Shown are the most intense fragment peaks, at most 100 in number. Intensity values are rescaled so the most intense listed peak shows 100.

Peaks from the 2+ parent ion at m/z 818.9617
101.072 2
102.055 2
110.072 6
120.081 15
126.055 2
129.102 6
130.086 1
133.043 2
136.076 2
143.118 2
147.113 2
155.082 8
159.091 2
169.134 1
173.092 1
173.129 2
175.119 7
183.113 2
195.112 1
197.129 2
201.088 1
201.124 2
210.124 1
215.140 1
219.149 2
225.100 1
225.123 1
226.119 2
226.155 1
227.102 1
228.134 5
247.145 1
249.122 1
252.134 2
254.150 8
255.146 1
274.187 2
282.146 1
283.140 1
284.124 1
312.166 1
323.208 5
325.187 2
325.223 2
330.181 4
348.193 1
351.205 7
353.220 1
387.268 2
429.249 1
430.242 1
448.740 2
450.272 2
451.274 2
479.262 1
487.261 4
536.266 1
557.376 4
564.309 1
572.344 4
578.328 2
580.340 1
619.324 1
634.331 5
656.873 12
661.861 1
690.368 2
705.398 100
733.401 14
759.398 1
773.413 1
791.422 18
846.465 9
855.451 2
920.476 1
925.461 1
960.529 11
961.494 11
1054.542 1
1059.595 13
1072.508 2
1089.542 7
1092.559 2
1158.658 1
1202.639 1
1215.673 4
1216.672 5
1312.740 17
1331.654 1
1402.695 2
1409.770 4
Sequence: AGVPPGVVNIVFGTGPR [high]
Modified residues: none
Cleavages seen: 11 of 16
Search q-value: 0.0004
Protein match: 2-aminomuconic semialdehyde dehydrogenase (ALDH8A1, Q9H2A2)
Protein positions: 197-213
Protein's organism: Homo sapiens
Peaks accounted for: 101.072 (a2), 120.081 (F immonium), 155.082 (internal PG), 169.134 (internal VP-CO), 175.119 (y1), 195.112 (internal PP), 197.129 (internal VP), 210.124 (b3-H2O), 219.149 (internal VF-CO), 228.134 (b3), 247.145 (internal VF), 252.134 (internal PPG), 254.150 (internal GVP), 255.146 (y2-NH3), 312.166 (y3-NH3), 325.187 (b4), 351.205 (internal GVPP), 353.220 (internal PGVV), 430.242 (y4), 450.272 (internal PPGVV), 479.262 (b6), 487.261 (y5), 578.328 (b7), 634.331 (y6), 656.873 (y13²⁺), 705.398 (y14²⁺), 733.401 (y7), 960.529 (y9), 1059.595 (y10), 1158.658 (y11), 1215.673 (y12), 1216.672 (y12+i), 1312.740 (y13)
Probably mixed in: QNLSKEELIAELQDC[Carbamidomethyl]EGLIVR (3+, m/z 819.76): 274.187 (y2), 387.268 (y3), 557.376 (y5), 1089.542 (y9), 1331.654 (y11), 1402.695 (y12)

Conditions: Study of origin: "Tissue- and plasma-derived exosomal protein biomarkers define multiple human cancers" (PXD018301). Organisms in this study: Homo sapiens and Mus musculus. The study profiles the proteome of exosomes and exomeres from cancer cell lines, tissue explants, plasma and other bodily fluids to find pan-exosome markers and cancer-specific exosomal protein biomarkers. Peptides were generated by digestion with trypsin. Which fragmentation method? HCD.